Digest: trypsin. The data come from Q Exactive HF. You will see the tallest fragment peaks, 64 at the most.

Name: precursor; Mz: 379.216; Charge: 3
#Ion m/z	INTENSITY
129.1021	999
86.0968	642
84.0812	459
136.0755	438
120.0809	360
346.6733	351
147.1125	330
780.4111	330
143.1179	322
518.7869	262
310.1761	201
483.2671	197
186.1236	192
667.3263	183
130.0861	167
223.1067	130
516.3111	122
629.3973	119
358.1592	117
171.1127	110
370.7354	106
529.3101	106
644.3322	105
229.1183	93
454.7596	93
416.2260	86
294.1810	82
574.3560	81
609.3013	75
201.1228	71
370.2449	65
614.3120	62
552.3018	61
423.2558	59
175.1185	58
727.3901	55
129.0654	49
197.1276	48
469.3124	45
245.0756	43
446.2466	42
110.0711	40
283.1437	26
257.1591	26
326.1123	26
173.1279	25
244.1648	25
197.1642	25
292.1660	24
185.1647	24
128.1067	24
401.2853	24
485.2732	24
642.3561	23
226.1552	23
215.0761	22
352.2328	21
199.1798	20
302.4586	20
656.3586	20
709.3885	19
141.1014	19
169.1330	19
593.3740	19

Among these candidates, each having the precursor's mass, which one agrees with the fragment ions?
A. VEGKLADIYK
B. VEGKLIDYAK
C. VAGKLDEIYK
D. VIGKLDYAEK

Best fit: C
Matched b and y ions by option: 5 for A, 3 for B, 11 for C and 2 for D.

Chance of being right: 0.99
Annotated peaks:
immonium K-NH3	84.0812
immonium L/I	86.0968
int AG	129.0654
y1-H2O	129.1021
y1-NH3	130.0861
immonium Y	136.0755
a2	143.1179
y1	147.1125
b2	171.1127
int GK	186.1236
int LD-CO	201.1228
b5-H2O^2+	226.1552
int LD	229.1183
int DE	245.0756
int AGK	257.1591
y2-H2O	292.1660
y2	310.1761
int LDE	358.1592
int AGKL	370.2449
y3	423.2558
y7-NH3^2+	446.2466
y7^2+	454.7596
b5	469.3124
y8^2+	483.2671
y9^2+	518.7869
y4	552.3018
y5	667.3263
y6	780.4111